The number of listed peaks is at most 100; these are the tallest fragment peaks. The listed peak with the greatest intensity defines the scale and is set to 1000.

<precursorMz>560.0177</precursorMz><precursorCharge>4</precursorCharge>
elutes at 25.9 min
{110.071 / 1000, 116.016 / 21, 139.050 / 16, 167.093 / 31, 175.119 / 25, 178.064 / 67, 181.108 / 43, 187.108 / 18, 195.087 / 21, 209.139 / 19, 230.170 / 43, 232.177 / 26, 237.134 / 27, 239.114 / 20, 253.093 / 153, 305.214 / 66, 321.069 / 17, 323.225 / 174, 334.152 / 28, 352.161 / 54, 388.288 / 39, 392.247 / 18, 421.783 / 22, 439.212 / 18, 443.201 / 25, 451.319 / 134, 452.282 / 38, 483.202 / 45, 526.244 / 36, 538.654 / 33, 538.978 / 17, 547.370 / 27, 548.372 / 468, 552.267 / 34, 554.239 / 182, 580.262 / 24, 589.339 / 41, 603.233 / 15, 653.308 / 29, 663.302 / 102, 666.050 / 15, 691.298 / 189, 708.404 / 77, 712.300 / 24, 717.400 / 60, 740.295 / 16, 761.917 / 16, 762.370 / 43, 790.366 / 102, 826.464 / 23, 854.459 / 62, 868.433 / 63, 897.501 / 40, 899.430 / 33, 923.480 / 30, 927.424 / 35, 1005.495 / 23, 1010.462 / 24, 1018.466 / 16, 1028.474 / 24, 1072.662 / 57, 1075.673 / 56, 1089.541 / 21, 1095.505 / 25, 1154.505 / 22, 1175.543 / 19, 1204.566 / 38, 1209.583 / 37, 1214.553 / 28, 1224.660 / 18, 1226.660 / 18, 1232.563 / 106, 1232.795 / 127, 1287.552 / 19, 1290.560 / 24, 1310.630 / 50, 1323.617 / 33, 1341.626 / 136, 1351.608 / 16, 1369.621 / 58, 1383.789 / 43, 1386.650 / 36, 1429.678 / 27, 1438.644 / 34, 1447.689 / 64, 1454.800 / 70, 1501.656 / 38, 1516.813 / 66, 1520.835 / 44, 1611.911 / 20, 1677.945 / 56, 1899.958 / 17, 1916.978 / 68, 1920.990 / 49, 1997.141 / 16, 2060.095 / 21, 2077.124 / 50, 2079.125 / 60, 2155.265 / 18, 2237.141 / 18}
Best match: HDVMAHVHTFGHC(cam)C(cam)PK(tmtpro)
Match confidence: secure
Not ruled out: none close
Modified residues: carbamidomethylation on C13, carbamidomethylation on C14 and a TMTpro tag on K16; Molecular formula: C90[13C]7H146N28[15N]2O25S3; Mass error: +0.2 ppm; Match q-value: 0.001; From protein: Adenylosuccinate lyase (Adsl, A6HSY1); Protein's organism: Rattus norvegicus
Peak labels: imm(H) 110.07 | int(GH-CO) 167.09 | int(GH) 195.09 | int(HV-CO) 209.14 | int(HV) 237.13 | int(HT) 239.11 | b(2) 253.09 | whole tag 305.21 | int(C(cam)C(cam)) 321.07 | b(3)-H2O 334.15 | b(3) 352.16 | int(VMAH) 439.21 | int(HTFG) 443.20 | y(1) 451.32 | b(4) 483.20 | a(5) 526.24 | y(2) 548.37 | b(5) 554.24 | a(6) 663.30 | b(6) 691.30 | y(3) 708.40 | a(7) 762.37 | b(7) 790.37 | y(4) 868.43 | a(8) 899.43 | b(8) 927.42 | y(5) 1005.50 | b(9)-H2O 1010.46 | b(9) 1028.47 | b(10) 1175.54 | a(11) 1204.57 | y(7) 1209.58 | b(11)-H2O 1214.55 | b(11) 1232.56 | y(8) 1310.63 | a(12) 1341.63 | b(12)-H2O 1351.61 | b(12) 1369.62 | y(9)-H2O 1429.68 | y(9) 1447.69

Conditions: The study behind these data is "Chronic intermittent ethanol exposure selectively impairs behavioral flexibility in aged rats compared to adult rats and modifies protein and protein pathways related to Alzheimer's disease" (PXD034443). Species of origin: Rattus norvegicus. Recorded for this sample: material: hippocampus; time: aged (70 weeks old at start); tmt mix: ethanol gavage and water gavage rats; fraction: 22. The peptides come from proteins digested with trypsin. The peptides were measured on Q Exactive HF.